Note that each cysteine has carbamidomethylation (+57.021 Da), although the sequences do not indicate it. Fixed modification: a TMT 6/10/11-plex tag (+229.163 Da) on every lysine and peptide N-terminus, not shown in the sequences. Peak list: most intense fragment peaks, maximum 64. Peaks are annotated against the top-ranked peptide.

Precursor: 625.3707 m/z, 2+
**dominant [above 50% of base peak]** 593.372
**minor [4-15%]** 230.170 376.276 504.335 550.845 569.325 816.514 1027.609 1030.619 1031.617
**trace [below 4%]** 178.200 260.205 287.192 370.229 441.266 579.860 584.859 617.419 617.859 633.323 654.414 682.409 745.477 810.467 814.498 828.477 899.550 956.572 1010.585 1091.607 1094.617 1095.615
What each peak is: y1 376.276, y2 504.335, y3 617.419, y4 745.477, y5 816.514, b1 287.192, b4 633.323, y6-CH4SO 899.550, b2-CH4SO 370.229, b3-CH4SO 441.266, b4-CH4SO 569.325, b5-CH4SO 682.409, b6-CH4SO 810.467, precursor-CH4SO++ 593.372, cleaved tag 230.170
Ranked matches:
1) GM[Oxidation]AQIQK (0.90)
Formula: C48[13C]8H98N12[15N]2O15S; Calculated monoisotopic mass: 1248.7266 Da; Precursor mass error: +0.2 ppm; Matched intensity: 69%; Backbone bonds with an ion: 6 of 6; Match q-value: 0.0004; Order not shown by the fragments: none

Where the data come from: The sample was taken from Mus musculus. Conditions of this sample: run type: fraction series; material: liver; genotype: Hlcs floxed; time: 24 h fasted; tmt mix: eGFP-injected control and iCre-injected Hlcs liver knockout; fraction: 3. The proteins underwent trypsin digestion. Instrument = Orbitrap Fusion Lumos; fragmentation = HCD.